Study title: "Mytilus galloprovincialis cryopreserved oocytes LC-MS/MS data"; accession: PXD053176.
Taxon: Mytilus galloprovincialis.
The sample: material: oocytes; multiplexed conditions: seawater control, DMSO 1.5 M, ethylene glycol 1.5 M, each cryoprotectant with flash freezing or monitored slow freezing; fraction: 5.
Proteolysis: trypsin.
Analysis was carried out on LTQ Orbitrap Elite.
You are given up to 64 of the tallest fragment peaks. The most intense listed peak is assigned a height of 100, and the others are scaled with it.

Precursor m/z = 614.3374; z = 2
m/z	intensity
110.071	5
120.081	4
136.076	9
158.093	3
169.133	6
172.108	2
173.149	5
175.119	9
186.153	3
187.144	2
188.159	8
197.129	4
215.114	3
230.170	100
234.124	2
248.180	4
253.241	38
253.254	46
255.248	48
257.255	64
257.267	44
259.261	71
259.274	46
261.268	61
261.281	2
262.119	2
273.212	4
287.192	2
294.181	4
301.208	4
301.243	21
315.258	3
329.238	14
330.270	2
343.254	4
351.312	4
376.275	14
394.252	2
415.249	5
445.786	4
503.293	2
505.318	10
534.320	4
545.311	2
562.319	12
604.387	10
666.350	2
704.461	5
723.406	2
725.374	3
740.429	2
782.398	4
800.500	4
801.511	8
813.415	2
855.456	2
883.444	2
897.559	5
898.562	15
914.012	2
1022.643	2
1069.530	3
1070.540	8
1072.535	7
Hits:
  [+229.1629]-ANFYGTIGR, very likely, 90%
Mods: a TMT 6/10/11-plex tag on the N-terminus
Elemental formula: C53[13C]4H87N14[15N]O15
Theoretical neutral mass: 1226.6611 Da
Precursor error: -0.7 ppm
Bonds covered: 7 of 8
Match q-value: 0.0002
Source protein: Anoctamin (MGAL_10B083711, A0A8B6EG45)
Taxon: Mytilus galloprovincialis
Neutral mass: 1226.660 Da
Fragment annotation:
mz,ion
120.081,immonium F
136.076,immonium Y
158.093,y_1-NH3
175.119,y_1
215.114,y_2-NH3
230.170,whole tag
273.212,a_1
301.208,b_1
415.249,b_2
503.293,y_5
534.320,a_3
562.319,b_3
666.350,y_6
725.374,b_4
782.398,b_5
813.415,y_7
855.456,a_6
883.444,b_6